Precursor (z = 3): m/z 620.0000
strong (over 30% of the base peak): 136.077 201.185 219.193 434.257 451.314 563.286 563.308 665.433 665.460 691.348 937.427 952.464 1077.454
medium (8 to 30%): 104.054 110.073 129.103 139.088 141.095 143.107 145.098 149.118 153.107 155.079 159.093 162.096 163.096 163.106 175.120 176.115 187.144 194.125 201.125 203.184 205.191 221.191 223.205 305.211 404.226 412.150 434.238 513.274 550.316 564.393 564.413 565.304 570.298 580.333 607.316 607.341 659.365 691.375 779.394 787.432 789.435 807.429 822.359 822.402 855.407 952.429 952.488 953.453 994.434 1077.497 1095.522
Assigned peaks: 175.120 -> y1+ +R, 513.274 -> y5+, 570.298 -> y6+ +G, 855.407 -> y9+ +GPM, 952.464 -> y10+ +P, 550.316 -> b3+ +[iTRAQ8plex]-STG, 607.341 -> b4+ +G, 789.435 -> b6-H2O+, 104.054 -> imm M, 305.211 -> whole tag
Best match: [iTRAQ8plex]-STGGISVPGPMGPSGPR
Assignment confidence: fairly high, 90%
Molecular formula: C72[13C]7H132N23[15N]O25S | Theoretical neutral mass: 1856.9721 Da | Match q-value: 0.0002 | Protein match: Collagen type I alpha 1 chain (COL1A1, A0ABI7YWL3) | Taxon: Felis catus | Measured neutral mass: 1856.978 Da

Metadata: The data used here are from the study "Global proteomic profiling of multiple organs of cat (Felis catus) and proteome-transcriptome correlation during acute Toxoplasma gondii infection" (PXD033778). Taxon: Felis catus. The sample: time: 7 days post-infection. The proteins underwent trypsin digestion. The mass spectrometer was TripleTOF 5600.